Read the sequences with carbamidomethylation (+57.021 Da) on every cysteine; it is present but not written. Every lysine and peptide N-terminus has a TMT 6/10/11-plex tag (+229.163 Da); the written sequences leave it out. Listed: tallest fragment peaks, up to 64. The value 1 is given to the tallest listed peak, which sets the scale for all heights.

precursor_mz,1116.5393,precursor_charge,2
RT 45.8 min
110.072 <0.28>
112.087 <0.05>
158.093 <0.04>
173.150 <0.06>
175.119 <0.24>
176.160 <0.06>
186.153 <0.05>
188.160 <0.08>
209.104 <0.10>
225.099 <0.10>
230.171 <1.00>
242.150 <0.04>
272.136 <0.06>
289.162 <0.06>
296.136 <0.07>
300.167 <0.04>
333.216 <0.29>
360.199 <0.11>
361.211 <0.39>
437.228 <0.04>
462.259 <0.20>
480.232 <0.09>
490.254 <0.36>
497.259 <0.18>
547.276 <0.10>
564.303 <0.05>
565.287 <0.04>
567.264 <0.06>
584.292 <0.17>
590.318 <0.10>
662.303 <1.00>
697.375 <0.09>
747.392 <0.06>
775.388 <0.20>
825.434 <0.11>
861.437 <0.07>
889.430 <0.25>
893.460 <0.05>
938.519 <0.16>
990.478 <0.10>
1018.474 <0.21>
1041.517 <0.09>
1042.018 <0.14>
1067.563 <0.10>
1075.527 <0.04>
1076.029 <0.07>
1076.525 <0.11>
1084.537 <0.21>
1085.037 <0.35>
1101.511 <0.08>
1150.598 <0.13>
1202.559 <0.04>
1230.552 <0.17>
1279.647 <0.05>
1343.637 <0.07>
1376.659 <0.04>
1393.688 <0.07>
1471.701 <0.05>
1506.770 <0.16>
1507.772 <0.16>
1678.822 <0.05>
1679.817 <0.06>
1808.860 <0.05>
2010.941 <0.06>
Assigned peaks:
  110.072 H immonium
  112.087 R-NH3 immonium
  158.093 y1-NH3
  175.119 y1
  209.104 HA internal
  225.099 SH internal
  230.171 tag ion
  242.150 IQ internal
  272.136 y2-NH3
  289.162 y2
  296.136 SHA internal
  333.216 a1
  360.199 y3
  361.211 b1
  462.259 a2
  480.232 y4-NH3
  490.254 b2
  497.259 y4
  547.276 b3
  567.264 y5-NH3
  584.292 y5
  662.303 b4
  697.375 y6
  747.392 a5
  775.388 b5
  825.434 y7
  861.437 a6
  889.430 b6
  938.519 y8
  990.478 a7
  1018.474 b7
  1067.563 y9
  1084.537 precursor-CH4SO 2+
  1085.037 precursor-CH4SO 2+ iso1
  1101.511 b8-CH4SO
  1150.598 y10-CH4SO
  1230.552 b9-CH4SO
  1279.647 y11-CH4SO
  1343.637 y11
  1393.688 y12-CH4SO
  1471.701 b11-CH4SO
  1506.770 y13-CH4SO
  1507.772 y13-CH4SO iso1
  1678.822 y15-CH4SO
  1679.817 y15-CH4SO iso1
  1808.860 b14-CH4SO
Rank 1: MEGDLNEM[+15.9949]EIQLSHANR, probability 0.99
PTMs: oxidation on M8; Elemental formula: C88[13C]4H151N26[15N]O33S2; Theoretical neutral mass: 2231.0514 Da; Precursor mass error: +5.7 ppm; Bonds covered: 16 of 16; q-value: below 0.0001; Measured neutral mass: 2231.064 Da

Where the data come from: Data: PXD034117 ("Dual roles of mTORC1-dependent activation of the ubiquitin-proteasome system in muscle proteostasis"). Organism(s): Mus musculus. Sample details: material: skeletal muscle. The proteins were cleaved with trypsin. Mass spectrometer: Q Exactive HF.